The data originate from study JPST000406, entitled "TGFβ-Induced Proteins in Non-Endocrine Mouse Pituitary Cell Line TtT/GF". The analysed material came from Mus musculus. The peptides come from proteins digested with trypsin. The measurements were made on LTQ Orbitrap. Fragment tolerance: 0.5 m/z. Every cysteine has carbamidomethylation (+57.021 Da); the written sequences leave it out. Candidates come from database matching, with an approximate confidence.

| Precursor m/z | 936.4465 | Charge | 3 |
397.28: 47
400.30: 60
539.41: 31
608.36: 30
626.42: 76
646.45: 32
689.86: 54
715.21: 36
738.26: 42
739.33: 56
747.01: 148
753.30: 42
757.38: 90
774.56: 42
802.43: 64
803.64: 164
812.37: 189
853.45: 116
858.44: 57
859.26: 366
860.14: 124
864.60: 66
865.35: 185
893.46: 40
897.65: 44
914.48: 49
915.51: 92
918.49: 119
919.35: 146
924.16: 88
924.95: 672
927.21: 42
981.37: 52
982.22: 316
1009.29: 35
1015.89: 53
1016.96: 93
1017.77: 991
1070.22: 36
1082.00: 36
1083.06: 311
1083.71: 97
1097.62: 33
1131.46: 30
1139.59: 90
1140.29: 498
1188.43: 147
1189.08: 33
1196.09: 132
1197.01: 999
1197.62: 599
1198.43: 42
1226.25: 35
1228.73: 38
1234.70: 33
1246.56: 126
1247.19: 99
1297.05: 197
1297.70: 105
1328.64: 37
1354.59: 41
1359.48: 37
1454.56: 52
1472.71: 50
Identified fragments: 1197.01 y22^2+, 1017.77 y19^2+, 924.95 y17^2+, 1140.29 y21^2+, 982.22 y18^2+, 1083.06 y20^2+, 1297.05 y24^2+, 865.35 y24^3+, 803.64 y15^2+, 747.01 y14^2+, 1188.43 y22-H2O^2+ or y22-NH3^2+, 1246.56 y23^2+, 915.51 y17-H2O^2+, 757.38 b7-NH3, 689.86 y13^2+, 397.28 b4-H2O, 753.30 y6, 1354.59 y25^2+, 1097.62 y10, 1234.70 y11, 646.45 y12^2+, 539.41 y4
Potential peptides: {"VDTVNNMADELINSGHSDAATIAEWK[Label:13C(6)]": "confident"}
Modified residues: a heavy SILAC label on K26; Elemental formula: C112[13C]6H185N33O44S; Theoretical neutral mass: 2806.3175 Da; Precursor error: +0.1 ppm; Share of listed intensity explained: 59%; Bonds covered: 17 of 25; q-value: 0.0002